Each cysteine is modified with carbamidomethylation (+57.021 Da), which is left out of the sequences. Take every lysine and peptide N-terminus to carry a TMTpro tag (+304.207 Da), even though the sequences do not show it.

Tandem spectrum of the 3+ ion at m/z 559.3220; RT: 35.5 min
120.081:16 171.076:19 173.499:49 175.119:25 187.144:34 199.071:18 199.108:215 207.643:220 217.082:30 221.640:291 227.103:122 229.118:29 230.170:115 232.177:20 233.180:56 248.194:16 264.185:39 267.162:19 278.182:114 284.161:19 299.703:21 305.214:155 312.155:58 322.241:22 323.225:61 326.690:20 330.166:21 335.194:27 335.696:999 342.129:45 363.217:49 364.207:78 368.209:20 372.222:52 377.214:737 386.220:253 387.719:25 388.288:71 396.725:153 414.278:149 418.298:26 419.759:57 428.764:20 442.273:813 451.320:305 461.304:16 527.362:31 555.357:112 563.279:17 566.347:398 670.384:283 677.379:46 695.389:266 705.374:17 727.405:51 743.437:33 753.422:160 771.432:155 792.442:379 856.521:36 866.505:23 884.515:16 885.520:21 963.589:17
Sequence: HLDTIPEDK, confident, 99%
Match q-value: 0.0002 | Protein match: Cyclin-dependent kinase 14 (Cdk14, A0A8I6A7V5) | Species: Rattus norvegicus | Residues whose order the peaks leave open: none
Ion assignments:
199.071  int(DT-18)
199.108  int(PE-28)
217.082  int(DT)
221.640  b1^2
227.103  int(PE)
229.118  int(LD)
278.182  b2^2
305.214  whole tag
312.155  int(LDT-18)
326.690  b3-18^2
330.166  int(LDT)
335.696  b3^2
342.129  int(PED)
377.214  b4-18^2
386.220  b4^2
387.719  y4-18^2
396.725  y4^2
414.278  a1
442.273  b1
451.320  y1
527.362  a2
555.357  b2
566.347  y2
670.384  b3
677.379  y3-18
695.389  y3
743.437  a4
753.422  b4-18
771.432  b4
792.442  y4
856.521  a5
866.505  b5-18
884.515  b5

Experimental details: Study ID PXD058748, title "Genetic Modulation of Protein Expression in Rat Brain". The sample originates from Rattus norvegicus. The digest was prepared with trypsin. The spectra come from Orbitrap Fusion, and fragmentation was by HCD.